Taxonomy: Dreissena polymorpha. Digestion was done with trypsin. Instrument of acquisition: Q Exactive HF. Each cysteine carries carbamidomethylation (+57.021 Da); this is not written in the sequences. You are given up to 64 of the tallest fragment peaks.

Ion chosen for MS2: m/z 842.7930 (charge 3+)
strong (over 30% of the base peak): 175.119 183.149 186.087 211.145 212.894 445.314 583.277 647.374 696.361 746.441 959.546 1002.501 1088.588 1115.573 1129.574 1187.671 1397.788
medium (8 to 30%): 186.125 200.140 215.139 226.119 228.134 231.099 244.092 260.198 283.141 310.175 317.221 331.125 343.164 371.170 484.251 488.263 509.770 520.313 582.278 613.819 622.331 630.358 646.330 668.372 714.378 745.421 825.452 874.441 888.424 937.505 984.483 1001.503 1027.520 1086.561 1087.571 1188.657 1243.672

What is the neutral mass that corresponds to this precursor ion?
2525.357 Da, i.e. (m/z − 1.00728) × 3.

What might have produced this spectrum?
GQNALKEM[+15.9949]LQPLVENVVSDKGLK (confident)

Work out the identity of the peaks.
mz,ion
183.149,int(PL-CO)
186.087,b2
186.125,int(KG)
211.145,int(PL)
226.119,int(QP)
244.092,int(EN)
260.198,y2
317.221,y3
343.164,int(VEN)
371.170,b4
445.314,y4
484.251,b5
613.819,b11(2+)
630.358,y6-NH3
647.374,y6
746.441,y7
888.424,b8
937.505,b9-CH4SO
959.546,y9
984.483,b9-NH3
1001.503,b9
1088.588,y10
1129.574,b10
1187.671,y11
1397.788,y13